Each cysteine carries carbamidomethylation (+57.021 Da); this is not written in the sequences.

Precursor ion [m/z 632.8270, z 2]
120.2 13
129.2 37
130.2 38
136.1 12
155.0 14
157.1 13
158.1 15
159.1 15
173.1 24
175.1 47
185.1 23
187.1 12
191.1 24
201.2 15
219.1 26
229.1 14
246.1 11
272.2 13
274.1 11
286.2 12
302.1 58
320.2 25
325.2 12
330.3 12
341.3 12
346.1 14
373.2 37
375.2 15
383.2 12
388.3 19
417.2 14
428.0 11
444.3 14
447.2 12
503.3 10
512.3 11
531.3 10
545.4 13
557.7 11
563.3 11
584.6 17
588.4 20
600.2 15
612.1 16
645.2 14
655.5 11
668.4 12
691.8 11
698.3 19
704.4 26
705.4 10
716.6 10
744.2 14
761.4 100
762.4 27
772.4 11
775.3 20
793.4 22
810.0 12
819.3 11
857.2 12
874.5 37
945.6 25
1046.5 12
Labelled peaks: 761.4 [y7]; 302.1 [b3-H2O]; 175.1 [y1]; 373.2 [b4-H2O]; 874.5 [y8]; 762.4 [y7 13C]; 219.1 [b2]; 704.4 [y6]; 320.2 [b3]; 945.6 [y9]; 201.2 [b2-H2O]; 229.1 [y2-NH3]; 120.2 [Imm-F]; 341.3 [y3-H2O]; 1046.5 [y10]; 246.1 [y2]; 705.4 [y6 13C]
Rank 1: AFTAIGCQGLAR
Confidence in the match: almost certain, 99%
Modifications: only the fixed ones
Mass error: +0.0 ppm
Cleavages seen: 7 of 11
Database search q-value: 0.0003
Protein: D-alanine--D-alanine ligase (ddl, A0QUZ7)
Location: 305-316

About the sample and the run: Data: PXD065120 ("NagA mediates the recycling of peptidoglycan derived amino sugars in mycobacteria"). The sample originates from Mycolicibacterium smegmatis. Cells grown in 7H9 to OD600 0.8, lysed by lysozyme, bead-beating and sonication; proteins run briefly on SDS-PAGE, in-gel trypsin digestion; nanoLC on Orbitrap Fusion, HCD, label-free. Sample conditions: material: whole cells; medium: Middlebrook 7H9; time: mid-exponential phase (OD600 0.8); genotype: nagA deletion mutant. The sample was digested using trypsin. For these measurements the instrument was Orbitrap Fusion. Fragment masses are of low resolution, good to about 0.5 m/z.